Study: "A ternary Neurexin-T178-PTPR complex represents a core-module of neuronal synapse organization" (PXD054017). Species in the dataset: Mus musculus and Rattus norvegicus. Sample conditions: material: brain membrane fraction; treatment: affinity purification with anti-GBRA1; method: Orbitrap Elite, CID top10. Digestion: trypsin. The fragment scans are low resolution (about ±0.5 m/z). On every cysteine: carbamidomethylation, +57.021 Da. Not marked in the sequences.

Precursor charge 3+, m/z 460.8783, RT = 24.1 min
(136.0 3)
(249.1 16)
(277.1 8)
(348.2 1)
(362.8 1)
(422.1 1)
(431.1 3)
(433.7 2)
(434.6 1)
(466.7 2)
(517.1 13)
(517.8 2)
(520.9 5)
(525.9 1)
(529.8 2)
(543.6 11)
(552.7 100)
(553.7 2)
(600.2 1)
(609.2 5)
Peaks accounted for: 517.1 = y9++ | 552.7 = y10++ +A | 609.2 = y11++ +L | 277.1 = b2+ +YL | 543.6 = y10-H2O++ | 249.1 = a2+
ID: YLATAS(fo)TM(ox)DHAR
Match confidence: 50%
Alternatives: YLATAST(fo)M(ox)DHAR - 30%; other - 20%